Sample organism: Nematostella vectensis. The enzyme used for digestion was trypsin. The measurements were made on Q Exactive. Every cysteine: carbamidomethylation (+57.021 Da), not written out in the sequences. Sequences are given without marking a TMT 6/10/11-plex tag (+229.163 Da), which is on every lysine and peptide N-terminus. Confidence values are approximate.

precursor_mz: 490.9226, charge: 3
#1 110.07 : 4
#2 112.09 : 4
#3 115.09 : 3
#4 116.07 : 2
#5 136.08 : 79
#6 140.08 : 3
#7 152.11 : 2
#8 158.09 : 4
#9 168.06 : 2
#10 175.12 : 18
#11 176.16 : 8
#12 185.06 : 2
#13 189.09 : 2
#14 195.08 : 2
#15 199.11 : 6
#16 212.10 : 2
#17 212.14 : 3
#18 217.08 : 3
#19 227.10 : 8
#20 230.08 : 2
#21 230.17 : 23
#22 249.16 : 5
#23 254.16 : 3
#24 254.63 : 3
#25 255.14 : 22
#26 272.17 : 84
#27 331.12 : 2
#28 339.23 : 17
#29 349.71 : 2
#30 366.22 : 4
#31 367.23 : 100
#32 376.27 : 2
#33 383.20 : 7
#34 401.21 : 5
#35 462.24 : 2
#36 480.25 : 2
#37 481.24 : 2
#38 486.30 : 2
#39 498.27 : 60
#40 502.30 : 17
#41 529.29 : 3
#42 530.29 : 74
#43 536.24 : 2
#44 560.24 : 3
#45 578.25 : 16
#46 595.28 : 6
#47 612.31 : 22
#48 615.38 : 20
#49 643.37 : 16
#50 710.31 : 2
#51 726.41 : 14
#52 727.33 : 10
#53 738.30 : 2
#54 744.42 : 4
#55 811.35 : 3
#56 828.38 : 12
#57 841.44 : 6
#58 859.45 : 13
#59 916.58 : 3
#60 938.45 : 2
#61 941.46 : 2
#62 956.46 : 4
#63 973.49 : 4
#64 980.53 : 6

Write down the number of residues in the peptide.
10 residues long.

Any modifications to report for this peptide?
No, none.

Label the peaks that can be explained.
110.07 → immonium H
112.09 → immonium R-NH3
136.08 → immonium Y
158.09 → y1-NH3
175.12 → y1
189.09 → internal TD-CO
199.11 → internal PE-CO
212.10 → internal NP
217.08 → internal TD
227.10 → internal PE
230.08 → internal DN
230.17 → cleaved tag
254.16 → y2-H2O
255.14 → y2-NH3
272.17 → y2
331.12 → internal TDN
339.23 → a1
367.23 → b1
383.20 → y3-H2O
401.21 → y3
480.25 → y4-H2O
481.24 → y4-NH3
498.27 → y4
502.30 → a2
530.29 → b2
595.28 → y5-NH3
612.31 → y5
615.38 → a3
643.37 → b3
710.31 → y6-NH3
726.41 → b4-H2O
727.33 → y6
744.42 → b4
811.35 → y7-NH3
828.38 → y7
841.44 → b5-H2O
859.45 → b5
941.46 → y8
956.46 → b6-NH3
973.49 → b6

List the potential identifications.
HYLTDNPEPR
Reliability: 0.99